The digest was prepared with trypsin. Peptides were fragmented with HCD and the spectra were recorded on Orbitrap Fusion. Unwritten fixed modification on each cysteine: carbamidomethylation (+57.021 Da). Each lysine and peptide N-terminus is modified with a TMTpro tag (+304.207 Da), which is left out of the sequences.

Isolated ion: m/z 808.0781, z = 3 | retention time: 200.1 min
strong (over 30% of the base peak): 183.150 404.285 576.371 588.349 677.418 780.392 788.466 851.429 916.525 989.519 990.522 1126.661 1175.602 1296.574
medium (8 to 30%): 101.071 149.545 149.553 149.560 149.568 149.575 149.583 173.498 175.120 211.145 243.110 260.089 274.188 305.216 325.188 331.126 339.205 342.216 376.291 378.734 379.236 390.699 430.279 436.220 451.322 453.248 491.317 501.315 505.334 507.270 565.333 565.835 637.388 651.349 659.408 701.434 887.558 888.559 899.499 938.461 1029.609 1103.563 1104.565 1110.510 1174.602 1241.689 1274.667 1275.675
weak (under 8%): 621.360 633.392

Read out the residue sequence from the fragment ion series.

The precursor ion at m/z 808.0781 carries charge 3+, so its neutral mass is 2421.212 Da.

The y-ion series, read from the C-terminus, with a start of 19.018 (water plus a proton):
y1 175.120: +156.102 = R
y2 274.188: +99.068 = V
y? 430.279: +156.091 = maybe R, or G + V; order not shown
y? 501.315: +71.036 = A
y? 588.349: +87.034 = S
y? 701.434: +113.085 = L/I
y? 788.466: +87.032 = S
y? 916.525: +128.059 = Q
y? 1029.609: +113.084 = L/I
y? 1126.661: +97.052 = P
y? 1241.689: +115.028 = D
What is left from the last y ion to MH+: 1180.53 = a gap of unknown composition

For the b series, read from the N-terminus and start from a proton (1.007):
b1 404.285: +403.278 = V with the terminal +304.21
b2 491.317: +87.032 = S
b3 651.349: +160.032 = C(+57.02)
b4 780.392: +129.043 = E
b5 851.429: +71.037 = A
b6 938.461: +87.032 = S
b8 1110.510: +172.049 = maybe D + G; order not shown
b? 1296.574: +186.064 = maybe W, or A + D, or E + G; order not shown

b 1110.510 plus y 1241.689 differs from the neutral mass plus two protons by 71.03 = A

So far the sequence reads VSCEAS<172.049>ADPLQSLSA<156.091>VR, with masses in place of the unread parts. L stands for leucine or isoleucine, which have the same mass.

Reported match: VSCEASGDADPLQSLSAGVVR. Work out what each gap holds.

172.049: GD, 172.048 by calculation
156.091: GV, 156.090 by calculation
The peptide's calculated mass is 2421.213 Da.

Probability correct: 0.99
Ion assignments:
  175.120 y1
  274.188 y2
  430.279 y4
  501.315 y5
  588.349 y6
  701.434 y7
  788.466 y8
  916.525 y9
  1029.609 y10
  1126.661 y11
  1241.689 y12
  404.285 b1
  491.317 b2
  651.349 b3
  780.392 b4
  851.429 b5
  938.461 b6
  1110.510 b8
  1296.574 b10
  342.216 y7-H2O++
  899.499 y9-NH3
  376.291 a1
  183.150 internal-PL-CO
  211.145 internal-PL
  260.089 internal-SGD
  331.126 internal-ASGD
  339.205 internal-PLQ
  101.071 imm(Q)
  305.216 intact tag